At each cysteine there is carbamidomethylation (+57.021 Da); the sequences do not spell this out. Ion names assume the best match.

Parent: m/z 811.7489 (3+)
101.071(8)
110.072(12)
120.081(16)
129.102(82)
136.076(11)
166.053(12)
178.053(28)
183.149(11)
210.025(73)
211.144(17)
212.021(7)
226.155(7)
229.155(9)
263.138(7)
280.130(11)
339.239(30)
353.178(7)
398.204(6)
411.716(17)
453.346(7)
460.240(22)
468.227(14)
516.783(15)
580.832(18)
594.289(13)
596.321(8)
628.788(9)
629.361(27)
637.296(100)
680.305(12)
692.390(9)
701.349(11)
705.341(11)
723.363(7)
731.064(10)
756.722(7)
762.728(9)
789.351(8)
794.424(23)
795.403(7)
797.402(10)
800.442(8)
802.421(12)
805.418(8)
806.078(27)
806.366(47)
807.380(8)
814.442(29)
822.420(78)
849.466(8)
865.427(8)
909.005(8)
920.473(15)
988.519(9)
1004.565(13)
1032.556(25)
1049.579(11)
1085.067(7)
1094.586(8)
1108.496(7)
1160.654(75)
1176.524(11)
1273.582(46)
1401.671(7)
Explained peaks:
280.130,y2 +NF
594.289,y5 +GKE
806.366,y7 +PN[Deamidated]
1176.524,y10 +PCI
1273.582,y11 +P
637.296,y11 2+
1401.671,y12 +K
701.349,y12 2+
723.363,b7
822.420,b8 +V
411.716,b8 2+
460.240,b9 2+ +P
1032.556,b10 +I
516.783,b10 2+
1160.654,b11 +K
580.832,b11 2+
629.361,b12 2+ +P
814.442,b15 2+ +PCI
920.473,b17 2+ +PN[Deamidated]
789.351,y7-NH3
628.788,y11-NH3 2+
797.402,y14-H2O 2+
705.341,b7-H2O
353.178,b7-H2O 2+
794.424,a8
1004.565,a10
806.078,p-NH3 3+
183.149,internal-PI-CO
211.144,internal-PI
226.155,internal-KP
339.239,internal-PIK
398.204,internal-PN[Deamidated]GK
468.227,internal-PPCI
680.305,internal-PPCIPN[Deamidated]
110.072,Imm-H
120.081,Imm-F
Peptide candidates:
  HRSGSPTVPIKPPCIPN[Deamidated]GKENF (confidence 0.85)
Modifications: deamidation on N17 | Molecular formula: C107H169N31O32S | Intensity explained: 67% | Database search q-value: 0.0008 | Protein match: Calcium/calmodulin-dependent protein kinase type II subunit delta (CAMK2D, Q13557) | Residues: 468-489 | Species: Homo sapiens | Precursor neutral mass: 2432.225 Da

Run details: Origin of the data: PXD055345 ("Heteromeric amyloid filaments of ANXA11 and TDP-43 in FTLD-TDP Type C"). This sample is of Homo sapiens origin. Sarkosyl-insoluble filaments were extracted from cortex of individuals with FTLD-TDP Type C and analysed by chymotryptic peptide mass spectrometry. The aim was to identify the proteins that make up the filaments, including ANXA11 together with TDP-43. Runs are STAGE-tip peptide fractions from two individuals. The sample was digested using chymotrypsin. Instrument used: Q Exactive Plus. Fragmentation used: HCD.